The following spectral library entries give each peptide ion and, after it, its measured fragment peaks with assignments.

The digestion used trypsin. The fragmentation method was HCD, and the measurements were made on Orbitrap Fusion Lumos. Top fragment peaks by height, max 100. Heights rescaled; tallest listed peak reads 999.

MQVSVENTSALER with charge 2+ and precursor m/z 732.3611
129.1018 167
136.0749 153
149.0737 368
167.3857 140
182.1561 146
188.9580 155
249.8325 161
256.2065 146
260.1046 999 b2
311.6535 154
313.0612 173
359.1731 285 b3
408.8048 202
439.2776 185
575.3039 211 y5
607.2181 190
790.4050 307 y7
919.4408 554 y8
949.3154 217
1018.5101 269 y9
1105.5435 700 y10
1174.1312 213
1204.5951 217 y11
1205.6069 291 y11 isotope
ID confidence: 99%

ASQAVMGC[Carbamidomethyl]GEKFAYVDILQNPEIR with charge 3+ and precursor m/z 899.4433
165.1333 60
165.8144 63
175.1179 203 y1
178.2240 154
234.2872 77
248.2326 82
271.1740 92 y2-NH3
287.1335 230 b3
288.2015 390 y2
294.8894 77
322.1960 79
340.1571 97 b4-H2O
349.0973 83 internal MGC[Carbamidomethyl]
358.1710 359 b4
371.2275 83
378.1650 138 internal YVD
439.2264 87 b5-H2O
457.2395 266 b5
472.0080 73
481.1860 81
501.2654 76
514.2961 709 y4
532.2125 84
570.2667 116 b6-H2O
588.2811 103 b6
628.3382 732 y5
663.2551 82
684.2769 95
738.3849 95 y6-H2O
752.5670 95
756.3968 999 y6
763.3396 106
781.3397 102
850.1964 119
857.8764 96 b16++
858.3732 125 b16++ isotope
869.4800 813 y7
982.5650 366 y8
1055.5161 124
1097.5876 657 y9
1120.5392 120 y19++
1127.4823 173
1143.4918 119
1170.5784 147
1196.6583 292 y10
1206.0975 112
1258.5225 154
1337.5903 137 b13
1359.7256 116 y11
ID confidence: 99%

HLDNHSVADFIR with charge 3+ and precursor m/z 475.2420
129.1018 475
136.0752 350
147.1120 128
159.1122 137
175.1183 369 y1
178.2231 185
223.1544 152 a2
233.1310 201
251.1498 164 b2
287.1476 121
294.9817 120
295.1448 456
309.1423 453 b5++
330.1459 186
343.6525 560 b6-H2O++
352.6576 394 b6++
388.1956 191
393.1856 178 b7-H2O++
435.2691 295 y3
469.2370 354 precursor-H2O+++
480.2179 343 b4
523.2789 170
546.0414 131
550.2968 134 y4
559.3187 150
587.2867 125 y10++
612.4046 111
621.3328 999 y5
632.3185 108
644.3290 160
688.3549 183
720.4018 529 y6
807.4364 469 y7
1219.8881 127
1302.7733 122
ID confidence: 99%